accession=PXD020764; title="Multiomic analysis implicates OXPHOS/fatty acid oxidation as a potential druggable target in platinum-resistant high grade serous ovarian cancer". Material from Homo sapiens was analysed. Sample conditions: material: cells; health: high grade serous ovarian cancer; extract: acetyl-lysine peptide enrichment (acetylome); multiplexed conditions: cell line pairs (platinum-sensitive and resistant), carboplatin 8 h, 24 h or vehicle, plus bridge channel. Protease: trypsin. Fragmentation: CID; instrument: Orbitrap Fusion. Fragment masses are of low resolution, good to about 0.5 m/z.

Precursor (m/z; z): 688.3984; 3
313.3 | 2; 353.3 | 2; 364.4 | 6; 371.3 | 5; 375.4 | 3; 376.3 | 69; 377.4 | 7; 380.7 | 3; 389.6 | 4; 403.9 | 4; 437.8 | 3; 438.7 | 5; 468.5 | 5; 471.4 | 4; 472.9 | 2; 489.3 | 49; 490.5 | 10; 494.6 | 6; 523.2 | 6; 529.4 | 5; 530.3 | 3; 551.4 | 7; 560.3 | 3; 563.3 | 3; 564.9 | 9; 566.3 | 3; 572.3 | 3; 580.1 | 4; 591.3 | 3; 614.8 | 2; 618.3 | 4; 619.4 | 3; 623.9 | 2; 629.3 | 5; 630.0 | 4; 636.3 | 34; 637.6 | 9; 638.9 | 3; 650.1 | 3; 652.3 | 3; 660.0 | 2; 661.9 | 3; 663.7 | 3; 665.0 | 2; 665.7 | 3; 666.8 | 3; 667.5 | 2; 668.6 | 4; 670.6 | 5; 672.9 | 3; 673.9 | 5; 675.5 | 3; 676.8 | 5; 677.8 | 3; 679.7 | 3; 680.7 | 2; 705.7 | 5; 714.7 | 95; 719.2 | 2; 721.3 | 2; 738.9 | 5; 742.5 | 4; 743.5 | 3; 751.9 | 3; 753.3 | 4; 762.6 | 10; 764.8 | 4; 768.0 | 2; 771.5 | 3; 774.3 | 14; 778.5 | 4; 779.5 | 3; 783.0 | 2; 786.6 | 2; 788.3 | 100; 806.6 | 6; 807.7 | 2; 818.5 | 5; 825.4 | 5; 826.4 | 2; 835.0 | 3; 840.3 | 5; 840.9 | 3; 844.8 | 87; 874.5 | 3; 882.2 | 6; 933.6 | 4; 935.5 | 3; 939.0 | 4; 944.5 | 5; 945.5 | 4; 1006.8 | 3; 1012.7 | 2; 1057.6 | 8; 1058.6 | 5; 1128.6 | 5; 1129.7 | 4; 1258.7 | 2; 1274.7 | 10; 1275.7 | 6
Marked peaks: 376.3 [y1]; 489.3 [y2]; 636.3 [y3]; 806.6 [y4]; 935.5 [y5]; 572.3 [b3]; 742.5 [b5]; 944.5 [b7]; 1057.6 [b8]; 1128.6 [b9]; 564.9 [b9^2+]; 714.7 [b11^2+]; 788.3 [b12^2+]; 844.8 [b13^2+]; 377.4 [y1 isotope]; 490.5 [y2 isotope]; 807.7 [y4 isotope]; 1058.6 [b8 isotope]; 1129.7 [b9 isotope]
Assignment: (tmt)-VQDGLSDIAEK(ac)FLK(tmt), 99%
Elemental formula: C88[13C]8H157N19[15N]2O28 | Calculated mass: 2062.1716 Da | Mass error: +0.9 ppm | Share of listed intensity explained: 62% | Protein: Transcriptional regulator ATRX (ATRX, P46100) | Protein's organism: Homo sapiens | Stretches of unproven order: V1-D3, G4-L5, S6-D7